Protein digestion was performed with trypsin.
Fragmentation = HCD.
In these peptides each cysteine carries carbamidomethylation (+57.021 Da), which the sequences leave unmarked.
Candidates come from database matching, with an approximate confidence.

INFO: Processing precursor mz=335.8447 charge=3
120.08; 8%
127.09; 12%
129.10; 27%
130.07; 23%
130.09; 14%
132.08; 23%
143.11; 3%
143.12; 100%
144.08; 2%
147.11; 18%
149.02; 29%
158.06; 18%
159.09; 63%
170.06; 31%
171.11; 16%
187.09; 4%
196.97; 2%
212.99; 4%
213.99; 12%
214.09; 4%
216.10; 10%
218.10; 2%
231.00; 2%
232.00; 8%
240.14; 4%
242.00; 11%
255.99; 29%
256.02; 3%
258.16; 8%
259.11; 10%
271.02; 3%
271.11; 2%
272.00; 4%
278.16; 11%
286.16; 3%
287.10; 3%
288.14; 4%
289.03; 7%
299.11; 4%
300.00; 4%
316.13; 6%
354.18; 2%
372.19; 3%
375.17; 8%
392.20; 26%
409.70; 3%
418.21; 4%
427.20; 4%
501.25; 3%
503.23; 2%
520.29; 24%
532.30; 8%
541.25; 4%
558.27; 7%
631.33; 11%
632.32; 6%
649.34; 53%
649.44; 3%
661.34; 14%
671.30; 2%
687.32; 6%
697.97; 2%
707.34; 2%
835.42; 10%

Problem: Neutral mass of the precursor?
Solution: The value is 1004.512 Da, the product of (m/z − 1.00728) and 3.

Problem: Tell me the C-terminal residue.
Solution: Residue: lysine (K).

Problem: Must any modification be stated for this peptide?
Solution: Modifications to report: none.

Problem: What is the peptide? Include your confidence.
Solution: AVWEKNMK
Posterior probability: 99%

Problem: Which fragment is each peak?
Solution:
y1-H2O 129.10
y1-NH3 130.09
a2 143.12
y1 147.11
W immonium 159.09
b2 171.11
int. VW-CO 258.16
y2 278.16
int. VW 286.16
int. WE-CO 288.14
int. WE 316.13
int. EKN-H2O 354.18
int. EKN 372.19
y3-NH3 375.17
y3 392.20
y6-NH3(2+) 409.70
y6(2+) 418.21
int. EKNM 503.23
y4 520.29
int. WEKN 558.27
y5-H2O 631.33
y5 649.34
y6 835.42